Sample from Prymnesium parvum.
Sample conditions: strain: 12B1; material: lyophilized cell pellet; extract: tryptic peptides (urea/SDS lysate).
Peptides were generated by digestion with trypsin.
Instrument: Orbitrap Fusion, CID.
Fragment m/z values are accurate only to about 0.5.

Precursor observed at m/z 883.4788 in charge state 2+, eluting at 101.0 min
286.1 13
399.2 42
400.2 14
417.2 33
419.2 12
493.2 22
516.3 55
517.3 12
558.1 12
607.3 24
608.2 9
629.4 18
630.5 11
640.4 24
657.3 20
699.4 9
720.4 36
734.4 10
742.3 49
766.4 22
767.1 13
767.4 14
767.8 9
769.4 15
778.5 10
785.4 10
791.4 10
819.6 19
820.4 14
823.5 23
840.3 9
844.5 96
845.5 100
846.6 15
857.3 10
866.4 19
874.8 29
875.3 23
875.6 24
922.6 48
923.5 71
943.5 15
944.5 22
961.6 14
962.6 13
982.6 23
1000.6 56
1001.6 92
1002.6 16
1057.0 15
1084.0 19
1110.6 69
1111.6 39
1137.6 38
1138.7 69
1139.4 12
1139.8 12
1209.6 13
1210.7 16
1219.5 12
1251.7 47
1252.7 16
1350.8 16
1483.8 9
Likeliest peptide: [Acetyl]-SSSLVLHGVPLSQPFR
Reliability: 99%
Next best: none in contention
Elemental formula: C80H128N22O23; Calculated mass: 1764.9523 Da; Backbone bonds with an ion: 7 of 15; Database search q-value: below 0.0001; Protein match: Glutathione transferase (AB1Y20_018344, A0AB34JRE9); Protein positions: 2-17; Organism: Prymnesium parvum
Matched peaks: 419.2 y3 | 844.5 y7 | 943.5 y8 | 1000.6 y9 | 1137.6 y10 | 417.2 b4 | 516.3 b5 | 629.4 b6 | 766.4 b7 | 823.5 b8 | 922.6 b9 | 982.6 y9-H2O | 286.1 b3-H2O | 399.2 b4-H2O | 1001.6 b10-H2O | 400.2 b4-H2O M+1 | 517.3 b5 M+1 | 1002.6 b10-H2O M+1